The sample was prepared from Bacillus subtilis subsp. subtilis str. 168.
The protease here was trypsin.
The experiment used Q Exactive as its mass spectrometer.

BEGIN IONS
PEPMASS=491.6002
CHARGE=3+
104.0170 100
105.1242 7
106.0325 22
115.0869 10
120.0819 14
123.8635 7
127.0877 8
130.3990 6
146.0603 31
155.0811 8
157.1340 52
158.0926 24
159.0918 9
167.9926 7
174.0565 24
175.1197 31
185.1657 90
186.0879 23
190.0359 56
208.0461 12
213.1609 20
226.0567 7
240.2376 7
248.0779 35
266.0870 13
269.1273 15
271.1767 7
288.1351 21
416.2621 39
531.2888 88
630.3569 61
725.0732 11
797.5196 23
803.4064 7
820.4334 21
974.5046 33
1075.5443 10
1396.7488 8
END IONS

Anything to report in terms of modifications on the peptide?
Yes, this peptide carries oxidation to kynurenine on W8.

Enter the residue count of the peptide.
It contains 13 residues.

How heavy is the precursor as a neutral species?
By the relation M = (m/z − 1.00728) × 3, M is 1471.779 Da.

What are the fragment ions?
mz,ion
185.1657,a2
531.2888,y4
630.3569,y5
416.2621,y3
974.5046,y8
175.1197,y1
158.0926,y1-NH3
186.0879,int NA
288.1351,int PW(+3.99)
820.4334,y6
213.1609,b2
1075.5443,y9
159.0918,imm(W)
127.0877,int GP-CO
155.0811,int GP
803.4064,y6-NH3
271.1767,y2-NH3

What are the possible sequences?
IVNATGPW(+3.99)VDQLR
Estimated confidence: fairly high, 90%

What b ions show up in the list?
b2.

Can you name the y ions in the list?
y1, y3, y4, y5, y6, y8 and y9.

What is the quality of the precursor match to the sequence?
That is an error of +0.3 ppm, since the calculated m/z is 491.6001.

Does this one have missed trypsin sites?
No missed cleavages.